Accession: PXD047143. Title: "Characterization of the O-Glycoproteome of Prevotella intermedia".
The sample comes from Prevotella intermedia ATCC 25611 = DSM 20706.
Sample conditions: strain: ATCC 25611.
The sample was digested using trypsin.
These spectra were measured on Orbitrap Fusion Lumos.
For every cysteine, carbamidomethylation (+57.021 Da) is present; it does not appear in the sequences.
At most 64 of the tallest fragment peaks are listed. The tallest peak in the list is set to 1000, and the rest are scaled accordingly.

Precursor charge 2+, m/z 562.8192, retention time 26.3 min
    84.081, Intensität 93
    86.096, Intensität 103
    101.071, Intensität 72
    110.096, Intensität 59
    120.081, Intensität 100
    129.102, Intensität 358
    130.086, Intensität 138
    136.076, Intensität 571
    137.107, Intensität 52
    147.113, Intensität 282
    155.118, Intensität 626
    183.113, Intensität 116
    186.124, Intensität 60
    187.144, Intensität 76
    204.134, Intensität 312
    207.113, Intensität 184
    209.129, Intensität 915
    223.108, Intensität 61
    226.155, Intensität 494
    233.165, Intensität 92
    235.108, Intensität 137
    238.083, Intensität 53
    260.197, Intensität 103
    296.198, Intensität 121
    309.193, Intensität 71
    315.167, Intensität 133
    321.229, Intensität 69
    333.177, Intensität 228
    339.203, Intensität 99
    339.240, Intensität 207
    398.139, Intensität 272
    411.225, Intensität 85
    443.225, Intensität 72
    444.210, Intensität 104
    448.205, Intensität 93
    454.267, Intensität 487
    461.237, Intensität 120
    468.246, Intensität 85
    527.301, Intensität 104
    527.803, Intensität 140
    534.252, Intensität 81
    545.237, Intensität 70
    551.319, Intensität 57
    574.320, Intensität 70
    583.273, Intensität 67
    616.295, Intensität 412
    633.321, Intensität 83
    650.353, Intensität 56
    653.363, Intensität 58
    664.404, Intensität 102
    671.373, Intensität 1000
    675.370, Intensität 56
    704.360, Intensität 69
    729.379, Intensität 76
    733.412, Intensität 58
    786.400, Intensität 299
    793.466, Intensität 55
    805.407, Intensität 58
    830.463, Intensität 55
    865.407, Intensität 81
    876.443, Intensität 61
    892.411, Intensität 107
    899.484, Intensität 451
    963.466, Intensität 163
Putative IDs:
1) [Delta:H(2)C(2)]-AKIDPLQEGK	fairly high
Modifications: an acetaldehyde adduct on the N-terminus; Matched intensity: 58%; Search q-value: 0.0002; Measured neutral mass: 1123.624 Da; Order not fixed by the main ion series: A1-K2
Peak annotations:
    84.081, Intensität 93 = immonium K-NH3
    86.096, Intensität 103 = immonium L/I
    101.071, Intensität 72 = immonium Q
    110.096, Intensität 59 = n/a
    120.081, Intensität 100 = n/a
    129.102, Intensität 358 = y1-H2O+
    130.086, Intensität 138 = y1-NH3+
    136.076, Intensität 571 = n/a
    137.107, Intensität 52 = n/a
    147.113, Intensität 282 = y1+
    155.118, Intensität 626 = n/a
    183.113, Intensität 116 = n/a
    186.124, Intensität 60 = y2-H2O+
    187.144, Intensität 76 = n/a
    204.134, Intensität 312 = y2+
    207.113, Intensität 184 = n/a
    209.129, Intensität 915 = b2-NH3+
    223.108, Intensität 61 = n/a
    226.155, Intensität 494 = b2+
    233.165, Intensität 92 = n/a
    235.108, Intensität 137 = n/a
    238.083, Intensität 53 = n/a
    260.197, Intensität 103 = n/a
    296.198, Intensität 121 = n/a
    309.193, Intensität 71 = n/a
    315.167, Intensität 133 = y3-H2O+
    321.229, Intensität 69 = b3-H2O+
    333.177, Intensität 228 = y3+
    339.203, Intensität 99 = internal PLQ
    339.240, Intensität 207 = b3+
    398.139, Intensität 272 = n/a
    411.225, Intensität 85 = n/a
    443.225, Intensität 72 = y4-H2O+
    444.210, Intensität 104 = y4-NH3+
    448.205, Intensität 93 = n/a
    454.267, Intensität 487 = b4+
    461.237, Intensität 120 = y4+
    468.246, Intensität 85 = internal PLQE
    527.301, Intensität 104 = n/a
    527.803, Intensität 140 = n/a
    534.252, Intensität 81 = n/a
    545.237, Intensität 70 = n/a
    551.319, Intensität 57 = b5+
    574.320, Intensität 70 = y5+
    583.273, Intensität 67 = n/a
    616.295, Intensität 412 = n/a
    633.321, Intensität 83 = n/a
    650.353, Intensität 56 = n/a
    653.363, Intensität 58 = y6-H2O+
    664.404, Intensität 102 = b6+
    671.373, Intensität 1000 = y6+
    675.370, Intensität 56 = n/a
    704.360, Intensität 69 = n/a
    729.379, Intensität 76 = n/a
    733.412, Intensität 58 = n/a
    786.400, Intensität 299 = y7+
    793.466, Intensität 55 = n/a
    805.407, Intensität 58 = n/a
    830.463, Intensität 55 = n/a
    865.407, Intensität 81 = n/a
    876.443, Intensität 61 = n/a
    892.411, Intensität 107 = n/a
    899.484, Intensität 451 = y8+
    963.466, Intensität 163 = n/a